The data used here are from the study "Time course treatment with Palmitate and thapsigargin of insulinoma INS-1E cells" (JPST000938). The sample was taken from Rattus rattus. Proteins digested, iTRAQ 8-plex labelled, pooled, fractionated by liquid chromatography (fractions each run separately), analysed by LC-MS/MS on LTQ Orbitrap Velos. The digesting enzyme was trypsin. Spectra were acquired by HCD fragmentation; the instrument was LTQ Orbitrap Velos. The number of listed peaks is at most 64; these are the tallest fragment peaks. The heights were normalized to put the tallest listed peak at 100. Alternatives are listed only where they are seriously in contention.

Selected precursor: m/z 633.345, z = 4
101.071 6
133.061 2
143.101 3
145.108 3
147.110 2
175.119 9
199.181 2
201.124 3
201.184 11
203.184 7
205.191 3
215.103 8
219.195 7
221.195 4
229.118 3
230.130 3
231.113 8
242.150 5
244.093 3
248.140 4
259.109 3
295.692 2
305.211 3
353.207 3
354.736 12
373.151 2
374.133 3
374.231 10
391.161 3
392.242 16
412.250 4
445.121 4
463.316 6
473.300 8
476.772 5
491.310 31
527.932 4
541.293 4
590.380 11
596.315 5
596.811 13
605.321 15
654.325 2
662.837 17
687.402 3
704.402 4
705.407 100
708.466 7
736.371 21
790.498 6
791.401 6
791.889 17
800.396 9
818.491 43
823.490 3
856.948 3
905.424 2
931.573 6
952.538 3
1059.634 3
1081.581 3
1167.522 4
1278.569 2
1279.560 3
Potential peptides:
* (itraq8)-SVVDLIQFDQEEDTK(itraq8)R	99%
Formula: C96[13C]14H180N28[15N]2O37; Calculated mass: 2529.3536 Da; Share of listed intensity explained: 80%; Bond coverage: 14 of 15; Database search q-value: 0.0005; Protein match: Ufm1-specific protease 2 (Ufsp2, Q5XIB4); Measured neutral mass: 2529.351 Da; Order not shown by the fragments: T14-K15
Fragment matches:
101.071 6 Imm-Q
133.061 2 unknown
143.101 3 unknown
145.108 3 unknown
147.110 2 unknown
175.119 9 y1+
199.181 2 unknown
201.124 3 internal-DL-CO
201.184 11 unknown
203.184 7 unknown
205.191 3 unknown
215.103 8 internal-VD
219.195 7 unknown
221.195 4 unknown
229.118 3 internal-DL
230.130 3 unknown
231.113 8 unknown
242.150 5 internal-IQ
244.093 3 internal-DQ
248.140 4 unknown
259.109 3 unknown
295.692 2 unknown
305.211 3 tag ion
353.207 3 unknown
354.736 12 y3++
373.151 2 unknown
374.133 3 unknown
374.231 10 unknown
391.161 3 internal-QFD
392.242 16 b1+
412.250 4 y4++
445.121 4 unknown
463.316 6 a2+
473.300 8 b2-H2O+
476.772 5 y5++
491.310 31 b2+
527.932 4 unknown
541.293 4 y6++
590.380 11 b3+
596.315 5 y7-H2O++
596.811 13 y7-NH3++
605.321 15 y7++
654.325 2 y8-NH3++
662.837 17 y8++
687.402 3 b4-H2O+
704.402 4 unknown
705.407 100 b4+
708.466 7 y3+
736.371 21 y9++
790.498 6 a5+
791.401 6 y10-H2O++
791.889 17 y10-NH3++
800.396 9 y10++
818.491 43 b5+
823.490 3 y4+
856.948 3 y11++
905.424 2 unknown
931.573 6 b6+
952.538 3 y5+
1059.634 3 b7+
1081.581 3 y6+
1167.522 4 unknown
1278.569 2 unknown
1279.560 3 unknown